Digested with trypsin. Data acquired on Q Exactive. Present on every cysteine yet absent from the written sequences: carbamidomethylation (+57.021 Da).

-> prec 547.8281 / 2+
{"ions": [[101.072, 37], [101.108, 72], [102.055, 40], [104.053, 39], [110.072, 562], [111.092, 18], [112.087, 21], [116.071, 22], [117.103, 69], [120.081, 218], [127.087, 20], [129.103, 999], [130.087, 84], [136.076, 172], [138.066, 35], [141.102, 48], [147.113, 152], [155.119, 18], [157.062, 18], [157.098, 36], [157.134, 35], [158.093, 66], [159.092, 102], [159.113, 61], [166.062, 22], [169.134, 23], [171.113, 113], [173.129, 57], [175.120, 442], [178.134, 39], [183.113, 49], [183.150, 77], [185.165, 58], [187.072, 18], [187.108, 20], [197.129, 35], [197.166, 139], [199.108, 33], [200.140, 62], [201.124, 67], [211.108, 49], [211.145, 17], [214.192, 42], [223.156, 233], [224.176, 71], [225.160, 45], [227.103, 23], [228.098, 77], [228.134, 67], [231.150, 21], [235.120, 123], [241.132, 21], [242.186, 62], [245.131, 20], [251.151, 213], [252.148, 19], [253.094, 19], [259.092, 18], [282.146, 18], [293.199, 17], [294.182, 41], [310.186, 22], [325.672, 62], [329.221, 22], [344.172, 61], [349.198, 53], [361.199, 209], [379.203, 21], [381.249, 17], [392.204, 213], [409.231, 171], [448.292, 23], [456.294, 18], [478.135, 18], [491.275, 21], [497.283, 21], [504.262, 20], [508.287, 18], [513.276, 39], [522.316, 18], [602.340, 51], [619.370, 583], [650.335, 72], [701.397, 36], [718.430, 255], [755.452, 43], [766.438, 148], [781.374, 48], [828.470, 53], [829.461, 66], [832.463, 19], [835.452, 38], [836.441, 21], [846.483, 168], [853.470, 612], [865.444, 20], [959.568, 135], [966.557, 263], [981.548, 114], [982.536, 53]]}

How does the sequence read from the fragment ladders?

With a charge of 2+, the precursor at m/z 547.8281 amounts to 1093.642 Da as a neutral molecule.

The y ladder begins at 19.018 (water plus a proton) and is read from the C-terminus:
y1 175.120: +156.102 = R
y3 409.231: +234.111 = a gap that may be A + Y, or F + S, or H + P (this step gives no order)
y4 522.316: +113.085 = L/I
y5 619.370: +97.054 = P
y6 766.438: +147.068 = F
y7 853.470: +87.032 = S
y8 966.557: +113.087 = L/I
Gap from the last y ion to MH+: 128.09 = K

b ladder, read from the N-terminal end, beginning with a proton (1.007):
b2 242.186: +241.179 = a gap that may be K + L/I (this step gives no order)
b3 329.221: +87.035 = S

Partial sequence: KLSFPL(234.111 Da)R. Leu and Ile weigh the same, so both are written L.

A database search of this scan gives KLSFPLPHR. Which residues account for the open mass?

The gap of 234.111 is PH, calculated 234.112.
The whole peptide comes to 1093.640 Da, against 1093.642 measured.

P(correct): 99%
Ions assigned:
  101.108 a1
  110.072 immonium H
  112.087 immonium R-NH3
  120.081 immonium F
  158.093 y1-NH3
  173.129 internal-LS-CO
  175.120 y1
  183.113 internal-LS-H2O
  183.150 internal-PL-CO
  201.124 internal-LS
  211.145 internal-PL
  214.192 a2
  224.176 b2-H2O
  225.160 b2-NH3
  235.120 internal-PH
  242.186 b2
  245.131 internal-FP
  310.186 y5++
  329.221 b3
  392.204 y3-NH3
  409.231 y3
  522.316 y4
  602.340 y5-NH3
  619.370 y5
  766.438 y6
  835.452 y7-H2O
  836.441 y7-NH3
  853.470 y7
  966.557 y8